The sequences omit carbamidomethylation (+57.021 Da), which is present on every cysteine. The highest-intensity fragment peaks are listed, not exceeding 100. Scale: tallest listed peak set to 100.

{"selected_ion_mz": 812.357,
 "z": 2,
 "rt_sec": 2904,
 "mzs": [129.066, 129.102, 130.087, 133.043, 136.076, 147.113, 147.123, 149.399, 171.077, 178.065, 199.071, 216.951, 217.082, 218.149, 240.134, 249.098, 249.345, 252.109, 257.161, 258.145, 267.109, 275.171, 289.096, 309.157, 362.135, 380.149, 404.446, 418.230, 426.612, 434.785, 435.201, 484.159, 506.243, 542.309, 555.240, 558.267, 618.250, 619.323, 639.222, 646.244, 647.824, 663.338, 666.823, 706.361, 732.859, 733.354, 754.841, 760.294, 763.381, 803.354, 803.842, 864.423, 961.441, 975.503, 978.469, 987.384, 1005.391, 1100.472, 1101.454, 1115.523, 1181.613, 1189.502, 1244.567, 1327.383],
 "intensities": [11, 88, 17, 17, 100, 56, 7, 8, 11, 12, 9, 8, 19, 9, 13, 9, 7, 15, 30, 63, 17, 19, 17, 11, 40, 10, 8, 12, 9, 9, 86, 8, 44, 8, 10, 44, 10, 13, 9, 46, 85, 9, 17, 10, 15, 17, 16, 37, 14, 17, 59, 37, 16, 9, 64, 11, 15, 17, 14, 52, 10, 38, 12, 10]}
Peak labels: 147.113 y1, 275.171 y2, 435.201 y3, 506.243 y4, 619.323 y5, 706.361 y6, 763.381 y7, 864.423 y8, 978.469 y9, 1115.523 y10, 558.267 y10^2, 1244.567 y11, 754.841 y13^2, 217.082 b2, 380.149 b3, 646.244 b5, 760.294 b6, 1005.391 b9, 1189.502 b11, 129.102 y1-H2O, 130.087 y1-NH3, 257.161 y2-H2O, 258.145 y2-NH3, 961.441 y9-NH3, 199.071 b2-H2O, 362.135 b3-H2O, 987.384 b9-H2O, 1100.472 b10-H2O, 1101.454 b10-NH3, 618.250 a5, 803.354 parent-H2O^2, 803.842 parent-NH3^2, 249.098 int. EH-H2O, 252.109 int. HN, 267.109 int. EH, 289.096 int. CQ, 133.043 immonium C(cam), 136.076 immonium Y
Possible peptides:
1) DTYEHNTGSLACQK, 99%
PTMs: only the fixed ones
Molecular formula: C66H102N20O26S
Calculated mass: 1622.6995 Da
Bonds covered: 13 of 13
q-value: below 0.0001
Protein: Sushi, von Willebrand factor type A, EGF and pentraxin domain-containing protein 1-like (NEMVEDRAFT_v1g125015, A7SNM7)

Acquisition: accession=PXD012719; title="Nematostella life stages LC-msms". Sample source (organism): Nematostella vectensis. The protease here was trypsin. Recorded with HCD fragmentation (instrument: Q Exactive).